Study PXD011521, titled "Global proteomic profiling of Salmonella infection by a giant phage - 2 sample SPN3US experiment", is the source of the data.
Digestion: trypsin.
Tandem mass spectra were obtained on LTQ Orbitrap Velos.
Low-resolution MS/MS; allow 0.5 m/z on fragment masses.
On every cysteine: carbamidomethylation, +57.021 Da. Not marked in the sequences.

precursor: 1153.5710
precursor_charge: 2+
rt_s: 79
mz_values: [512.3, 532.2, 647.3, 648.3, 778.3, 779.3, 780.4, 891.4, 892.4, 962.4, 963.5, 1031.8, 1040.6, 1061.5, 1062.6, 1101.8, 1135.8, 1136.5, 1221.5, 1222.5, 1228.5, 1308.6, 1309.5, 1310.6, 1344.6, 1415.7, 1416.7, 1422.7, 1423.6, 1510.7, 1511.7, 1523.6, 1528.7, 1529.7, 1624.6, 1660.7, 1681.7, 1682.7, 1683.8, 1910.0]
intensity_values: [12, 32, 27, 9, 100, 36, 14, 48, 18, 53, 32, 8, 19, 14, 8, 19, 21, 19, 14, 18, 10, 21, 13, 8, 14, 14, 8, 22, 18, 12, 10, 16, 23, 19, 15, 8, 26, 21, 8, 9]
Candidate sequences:
* IIGIDLGTTNSCVAIMDGTQAR, 0.99
Mods: only the fixed ones
Formula: C95H164N28O34S2
Mass error: -5.7 ppm
Matched intensity: 84%
Cleavages seen: 15 of 21
Interpreted peaks:
- 778.3: y7
- 962.4: y9
- 891.4: y8
- 779.3: y7 M+1
- 963.5: y9 M+1
- 532.2: y5
- 647.3: y6
- 1681.7: y16
- 1528.7: b15
- 1422.7: y13
- 1682.7: y16 M+1
- 1308.6: y12
- 1040.6: y20++
- 1529.7: b15 M+1
- 1423.6: y13 M+1
- 892.4: y8 M+1
- 1523.6: y14
- 1624.6: y15
- 1061.5: y10
- 1344.6: b13
- 1221.5: y11
- 1415.7: b14
- 1309.5: y12 M+1
- 1510.7: b15-H2O
- 512.3: b5
- 1228.5: b12-NH3
- 648.3: y6 M+1
- 1910.0: y18
- 1416.7: b14 M+1
- 1062.6: y10 M+1